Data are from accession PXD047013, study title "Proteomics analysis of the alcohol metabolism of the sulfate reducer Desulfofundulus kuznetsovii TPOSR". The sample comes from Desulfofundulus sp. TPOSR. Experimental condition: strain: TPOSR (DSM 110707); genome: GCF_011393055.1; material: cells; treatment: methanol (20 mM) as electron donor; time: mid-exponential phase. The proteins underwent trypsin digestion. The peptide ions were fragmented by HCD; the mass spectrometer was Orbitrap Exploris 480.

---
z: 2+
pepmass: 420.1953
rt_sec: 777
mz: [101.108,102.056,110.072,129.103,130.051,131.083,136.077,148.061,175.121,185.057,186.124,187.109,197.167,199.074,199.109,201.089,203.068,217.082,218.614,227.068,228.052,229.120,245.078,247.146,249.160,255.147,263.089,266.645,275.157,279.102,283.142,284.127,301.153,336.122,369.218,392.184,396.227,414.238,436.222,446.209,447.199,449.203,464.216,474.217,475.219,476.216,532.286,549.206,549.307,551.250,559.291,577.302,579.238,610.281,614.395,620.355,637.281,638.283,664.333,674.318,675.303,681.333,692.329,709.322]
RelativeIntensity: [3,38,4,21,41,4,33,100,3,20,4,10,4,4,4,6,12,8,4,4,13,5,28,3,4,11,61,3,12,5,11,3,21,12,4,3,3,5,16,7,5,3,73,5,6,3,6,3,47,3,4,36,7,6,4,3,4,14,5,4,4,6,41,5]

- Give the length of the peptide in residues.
  It contains 7 residues.

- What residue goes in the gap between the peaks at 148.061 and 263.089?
  Between the peaks lies a gap of 115.028, matching aspartate (D), for which the residue mass is 115.027.

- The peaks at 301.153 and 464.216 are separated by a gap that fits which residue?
  The peaks are 163.063 apart, matching tyrosine (Y) with residue mass 163.063.

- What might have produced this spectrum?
    KGDYIDE (0.98)

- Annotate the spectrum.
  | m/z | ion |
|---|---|
| 148.061 | y1 |
| 263.089 | y2 |
| 186.124 | b2 |
| 301.153 | b3 |
| 464.216 | b4 |
| 577.302 | b5 |
| 692.329 | b6 |
| 130.051 | y1-H2O |
| 245.078 | y2-H2O |
| 283.142 | b3-H2O |
| 284.127 | b3-NH3 |
| 446.209 | b4-H2O |
| 559.291 | b5-H2O |
| 674.318 | b6-H2O |
| 675.303 | b6-NH3 |
| 101.108 | a1 |
| 436.222 | a4 |
| 549.307 | a5 |
| 664.333 | a6 |
| 229.120 | int ID |
| 279.102 | int DY |
| 336.122 | int GDY |
| 392.184 | int DYI |
| 449.203 | int GDYI |
| 102.056 | immonium E |
| 136.077 | immonium Y |

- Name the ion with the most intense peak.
  That's y1 at m/z 148.061, in other words the last residue (E), charge 1+.

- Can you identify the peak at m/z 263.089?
  m/z 263.089, ion y2, the last 2 residues (DE), charge 1+.

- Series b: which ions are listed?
  b2, b3, b4, b5 and b6.